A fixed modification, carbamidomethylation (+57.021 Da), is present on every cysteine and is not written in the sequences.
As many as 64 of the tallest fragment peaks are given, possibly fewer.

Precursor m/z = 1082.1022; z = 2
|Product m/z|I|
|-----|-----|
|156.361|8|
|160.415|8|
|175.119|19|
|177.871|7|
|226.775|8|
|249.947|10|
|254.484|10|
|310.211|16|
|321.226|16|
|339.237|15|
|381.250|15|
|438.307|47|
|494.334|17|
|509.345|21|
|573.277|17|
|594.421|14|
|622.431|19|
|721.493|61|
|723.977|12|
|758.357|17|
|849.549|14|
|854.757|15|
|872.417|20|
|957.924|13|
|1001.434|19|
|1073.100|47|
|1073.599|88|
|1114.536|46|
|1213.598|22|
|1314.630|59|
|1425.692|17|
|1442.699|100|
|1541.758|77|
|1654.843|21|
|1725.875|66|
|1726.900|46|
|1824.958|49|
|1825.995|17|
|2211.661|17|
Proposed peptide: KPLVALVQTVIENANPWDR (0.99)
Calculated mass: 2162.1848 Da
Mass error: +2.3 ppm
Matched intensity: 83%
Backbone bonds with an ion: 13 of 18
From protein: Tudor domain-containing protein 7 (TDRD7, Q8NHU6)
Protein positions: 1047-1065
Measured neutral mass: 2162.190 Da
Fragment ions: y1 at 175.119, y4 at 573.277, y6 at 758.357, y7 at 872.417, y8 at 1001.434, y9 at 1114.536, y10 at 1213.598, y11 at 1314.630, y12 at 1442.699, y13 at 1541.758, y14 at 1654.843, y15 at 1725.875, y16 at 1824.958, b3 at 339.237, b4 at 438.307, b5 at 509.345, b6 at 622.431, b7 at 721.493, b8 at 849.549, y12-NH3 at 1425.692, b3-H2O at 321.226, precursor-H2O++ at 1073.100, precursor-NH3++ at 1073.599, internal PLV at 310.211, internal PLVA at 381.250, internal PLVAL at 494.334

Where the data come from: The sample was prepared from Homo sapiens. Sample conditions: run type: fraction series; strain: MHCC97H; material: cells; health: hepatocellular carcinoma; method: Q Exactive, data-dependent LC-MS/MS; fraction: fraction 22. Fragmentation | HCD.